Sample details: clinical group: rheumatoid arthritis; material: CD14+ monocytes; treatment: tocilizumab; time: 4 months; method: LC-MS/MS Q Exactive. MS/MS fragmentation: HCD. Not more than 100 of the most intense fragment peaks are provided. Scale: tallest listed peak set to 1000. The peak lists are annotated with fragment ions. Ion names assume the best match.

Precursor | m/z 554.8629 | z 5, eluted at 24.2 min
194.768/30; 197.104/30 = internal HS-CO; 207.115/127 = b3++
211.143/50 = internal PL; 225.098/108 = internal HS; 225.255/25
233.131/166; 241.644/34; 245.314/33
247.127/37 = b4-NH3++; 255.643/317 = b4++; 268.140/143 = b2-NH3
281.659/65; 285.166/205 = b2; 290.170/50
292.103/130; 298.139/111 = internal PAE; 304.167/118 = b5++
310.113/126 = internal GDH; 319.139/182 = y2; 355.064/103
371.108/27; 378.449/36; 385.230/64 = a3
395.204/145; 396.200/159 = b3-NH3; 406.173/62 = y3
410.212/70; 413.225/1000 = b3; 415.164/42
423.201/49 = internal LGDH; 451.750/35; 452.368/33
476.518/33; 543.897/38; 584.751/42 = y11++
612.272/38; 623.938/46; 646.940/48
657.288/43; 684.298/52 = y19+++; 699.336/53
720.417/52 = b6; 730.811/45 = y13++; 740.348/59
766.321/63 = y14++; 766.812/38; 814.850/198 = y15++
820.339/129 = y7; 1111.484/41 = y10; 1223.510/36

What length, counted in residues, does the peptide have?
Residue count: 25.

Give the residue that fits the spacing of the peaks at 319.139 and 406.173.
Subtraction gives 87.034, which matches the residue mass of serine (S) (87.032).

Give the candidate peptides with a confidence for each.
QRQPPLLGDHPAEYGGPHGGYHSHY
Certainty: 0.99

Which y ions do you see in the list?
y2, y3, y7, y10, y11, y13, y14, y15 and y19.